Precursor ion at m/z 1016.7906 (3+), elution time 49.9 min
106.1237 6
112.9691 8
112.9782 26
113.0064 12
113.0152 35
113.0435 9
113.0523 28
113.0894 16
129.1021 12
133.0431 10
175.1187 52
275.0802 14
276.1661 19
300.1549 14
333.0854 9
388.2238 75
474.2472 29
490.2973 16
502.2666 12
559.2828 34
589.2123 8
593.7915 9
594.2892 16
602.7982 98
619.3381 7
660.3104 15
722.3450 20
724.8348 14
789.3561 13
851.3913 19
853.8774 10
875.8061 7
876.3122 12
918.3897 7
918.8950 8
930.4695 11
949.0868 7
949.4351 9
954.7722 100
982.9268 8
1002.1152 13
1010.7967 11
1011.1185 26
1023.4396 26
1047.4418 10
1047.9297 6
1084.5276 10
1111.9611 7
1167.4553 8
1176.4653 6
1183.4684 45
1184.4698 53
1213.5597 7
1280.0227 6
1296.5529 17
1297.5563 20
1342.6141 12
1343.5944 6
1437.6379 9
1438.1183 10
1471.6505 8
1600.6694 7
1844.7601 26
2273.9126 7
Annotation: 175.12: y1 | 490.30: y4 | 619.34: y5 | 388.22: y6++ | 474.25: y8++ | 602.80: y10++ | 660.31: y11++ | 724.83: y12++ | 789.36: y13++ | 853.88: y14++ | 918.39: y15++ | 982.93: y16++ | 1047.44: y17++ | 1111.96: y18++ | 1176.47: y19++ | 300.15: b3 | 1084.53: b9 | 1213.56: b10 | 1342.61: b11 | 1471.65: b12 | 1600.67: b13 | 1844.76: b15 | 2273.91: b19 | 1280.02: b21++ | 1437.64: b24++ | 930.47: y8-NH3 | 593.79: y10-H2O++ | 594.29: y10-NH3++ | 1167.46: y19-H2O++ | 1010.80: precursor-H2O+++ | 1011.12: precursor-NH3+++ | 918.90: y15++ 13C
Best candidate: ADLLQREEEEEEEEDQEGDRETTIR, secure
Mods: none; Formula: C121H194N36O56; Monoisotopic mass: 3047.3439 Da; Precursor error: +2.0 ppm; Intensity explained: 47%; Backbone bonds with an ion: 16 of 24; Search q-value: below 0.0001; From protein: Periodic tryptophan protein 2 homolog (PWP2, Q15269); Protein's organism: Homo sapiens

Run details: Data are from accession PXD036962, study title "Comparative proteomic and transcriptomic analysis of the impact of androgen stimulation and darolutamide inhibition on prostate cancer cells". The sample was taken from Homo sapiens. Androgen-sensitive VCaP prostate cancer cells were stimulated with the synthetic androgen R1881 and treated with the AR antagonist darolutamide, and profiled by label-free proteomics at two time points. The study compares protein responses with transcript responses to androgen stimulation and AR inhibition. Cleavage enzyme: trypsin. Spectra were acquired by HCD fragmentation; the instrument was Q Exactive Plus.